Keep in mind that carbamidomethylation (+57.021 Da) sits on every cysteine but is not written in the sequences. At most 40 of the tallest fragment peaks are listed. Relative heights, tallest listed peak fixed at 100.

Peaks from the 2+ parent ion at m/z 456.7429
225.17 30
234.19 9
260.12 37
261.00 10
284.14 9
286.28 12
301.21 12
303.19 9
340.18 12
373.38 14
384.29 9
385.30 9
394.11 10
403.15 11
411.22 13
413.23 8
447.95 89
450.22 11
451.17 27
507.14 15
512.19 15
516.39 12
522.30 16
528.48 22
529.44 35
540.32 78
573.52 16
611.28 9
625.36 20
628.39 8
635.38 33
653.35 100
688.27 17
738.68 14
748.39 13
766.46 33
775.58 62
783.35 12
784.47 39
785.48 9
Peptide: HSDAELLK, confident
Elemental formula: C39H65N11O14
Monoisotopic mass: 911.4712 Da
Error: +0.0 ppm
Backbone bonds with an ion: 7 of 7
Source protein: DNA primase large subunit (Prim2, P33610)
Protein positions: 388-395
Measured neutral mass: 911.471 Da
Stretches of unproven order: none
Ions assigned:
| m/z | ion |
|---|---|
| 260.12 | y(2) |
| 373.38 | y(3) |
| 573.52 | y(5) |
| 775.58 | y(7) |
| 225.17 | b(2) |
| 340.18 | b(3) |
| 411.22 | b(4) |
| 540.32 | b(5) |
| 653.35 | b(6) |
| 766.46 | b(7) |
| 522.30 | b(5)-H2O |
| 635.38 | b(6)-H2O |
| 748.39 | b(7)-H2O |
| 625.36 | a(6) |
| 447.95 | prec-H2O++ |

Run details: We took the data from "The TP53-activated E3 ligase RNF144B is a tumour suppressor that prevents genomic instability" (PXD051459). Organism(s): Mus musculus. Recorded for this sample: material: oncogene-expressing (E1A, HRas G12V) mouse embryonic fibroblasts; genotype: Rnf144b knockdown (shRNA); medium: DMEM with 10% FBS. Digestion: trypsin. The instrument in this experiment was Orbitrap Eclipse; ions were fragmented by HCD. Fragment tolerance: 0.5 m/z.